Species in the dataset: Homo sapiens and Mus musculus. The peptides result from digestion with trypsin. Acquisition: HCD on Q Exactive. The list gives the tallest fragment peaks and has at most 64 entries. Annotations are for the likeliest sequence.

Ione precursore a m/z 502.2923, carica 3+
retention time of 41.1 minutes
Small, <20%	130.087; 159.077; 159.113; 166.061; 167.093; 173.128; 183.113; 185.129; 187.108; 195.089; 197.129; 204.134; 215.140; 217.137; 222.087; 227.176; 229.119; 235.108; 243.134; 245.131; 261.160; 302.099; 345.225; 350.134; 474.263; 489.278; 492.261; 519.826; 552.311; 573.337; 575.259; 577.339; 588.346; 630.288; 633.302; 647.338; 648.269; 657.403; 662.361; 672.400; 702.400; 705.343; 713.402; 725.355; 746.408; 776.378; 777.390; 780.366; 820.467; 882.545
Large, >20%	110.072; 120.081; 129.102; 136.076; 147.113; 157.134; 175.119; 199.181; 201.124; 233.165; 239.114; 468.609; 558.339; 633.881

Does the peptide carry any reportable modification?
The answer is no.

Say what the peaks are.
| m/z | ion |
|---|---|
| 110.072 | imm H |
| 175.119 | y1 |
| 239.114 | b2 |
| 345.225 | y3 |
| 468.609 | y12+++ |
| 474.263 | y4 |
| 519.826 | y9++ |
| 573.337 | y5 |
| 577.339 | y10++ |
| 633.881 | y11++ |
| 672.400 | y6 |
| 882.545 | y8 |

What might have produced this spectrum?
* THLDRPLVVELGR | 99%